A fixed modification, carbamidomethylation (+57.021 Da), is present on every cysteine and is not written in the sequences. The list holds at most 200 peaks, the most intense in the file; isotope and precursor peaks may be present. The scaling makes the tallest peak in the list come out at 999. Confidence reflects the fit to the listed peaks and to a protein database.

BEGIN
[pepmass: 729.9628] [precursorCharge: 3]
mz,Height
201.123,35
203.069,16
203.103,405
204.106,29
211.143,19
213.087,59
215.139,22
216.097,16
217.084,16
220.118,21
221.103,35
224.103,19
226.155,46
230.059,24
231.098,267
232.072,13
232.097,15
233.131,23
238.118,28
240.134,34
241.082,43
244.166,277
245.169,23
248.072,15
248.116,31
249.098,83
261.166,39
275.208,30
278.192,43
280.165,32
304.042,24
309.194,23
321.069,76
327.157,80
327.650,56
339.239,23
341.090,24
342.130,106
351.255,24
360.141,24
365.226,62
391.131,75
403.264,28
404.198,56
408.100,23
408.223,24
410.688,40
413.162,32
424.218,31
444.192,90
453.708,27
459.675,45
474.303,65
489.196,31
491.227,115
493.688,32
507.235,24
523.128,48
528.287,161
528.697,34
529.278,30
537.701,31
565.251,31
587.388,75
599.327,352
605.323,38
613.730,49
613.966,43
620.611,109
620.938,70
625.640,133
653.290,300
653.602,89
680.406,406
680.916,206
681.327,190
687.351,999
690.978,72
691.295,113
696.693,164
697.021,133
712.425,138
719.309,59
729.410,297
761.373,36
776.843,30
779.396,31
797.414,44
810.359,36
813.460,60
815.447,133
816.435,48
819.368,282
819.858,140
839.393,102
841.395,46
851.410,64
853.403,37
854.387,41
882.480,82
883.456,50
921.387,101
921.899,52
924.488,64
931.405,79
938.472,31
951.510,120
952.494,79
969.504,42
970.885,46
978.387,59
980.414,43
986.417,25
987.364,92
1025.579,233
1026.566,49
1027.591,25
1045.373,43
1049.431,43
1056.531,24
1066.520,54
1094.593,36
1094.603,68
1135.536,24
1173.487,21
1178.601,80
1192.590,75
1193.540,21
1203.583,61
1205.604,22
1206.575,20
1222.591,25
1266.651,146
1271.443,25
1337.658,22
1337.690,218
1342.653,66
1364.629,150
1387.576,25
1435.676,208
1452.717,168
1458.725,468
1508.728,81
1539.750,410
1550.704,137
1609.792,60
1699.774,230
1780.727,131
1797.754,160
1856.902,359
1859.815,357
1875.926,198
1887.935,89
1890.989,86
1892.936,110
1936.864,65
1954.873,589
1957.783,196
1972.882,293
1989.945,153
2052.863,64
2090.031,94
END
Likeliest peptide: TECCSDAGDS(+79.97)PLKPVSCPK (prob. 0.99)
Modifications: phosphorylation on S10
Chemical formula: C84H139N24O36PS3
Monoisotopic mass: 2186.8684 Da
Precursor error: -0.8 ppm
Intensity explained: 39%
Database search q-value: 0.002
Protein match: Coiled-coil domain-containing protein 138 (CCDC138, Q96M89)
Organism: Homo sapiens
Peak annotations: 687.35 -> y6, 1539.75 -> y15-H3PO4, 203.10 -> a2, 1859.82 -> y17-H3PO4, 819.37 -> y15++, 244.17 -> y2, 231.10 -> b2, 1025.58 -> y9, 1699.77 -> y16-H3PO4, 1337.69 -> y13-H3PO4, 1435.68 -> y13, 1957.78 -> y17, 1452.72 -> y14-H3PO4, 1797.75 -> y16, 1364.63 -> y12, 1266.65 -> y12-H3PO4, 1550.70 -> y14, 815.45 -> y7, 1780.73 -> y16-NH3, 491.23 -> y4, 444.19 -> int(PVSC), 321.07 -> int(CC), 1192.59 -> y10, 391.13 -> b3, 1094.60 -> y10-H3PO4, 213.09 -> b2-H2O, 404.20 -> y3, 523.13 -> int(CCSD), 226.16 -> y2-H2O, 970.89 -> y17-NH3++, 605.32 -> y11-H3PO4++, 810.36 -> y15-H2O++, 204.11 -> a2 iso1, 230.06 -> int(CS-H2O), 408.22 -> y7++, 245.17 -> y2 iso1, 408.10 -> int(CCS), 339.24 -> int(PLK), 211.14 -> int(PL), 248.07 -> int(CS)

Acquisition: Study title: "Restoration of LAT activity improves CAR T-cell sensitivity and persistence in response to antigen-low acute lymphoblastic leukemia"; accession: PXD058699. The sample material stems from Homo sapiens. The enzyme used for digestion was trypsin. The data come from Q Exactive HF-X. Processing: isotope clusters collapsed and converted to charge 1; other peaks left as measured.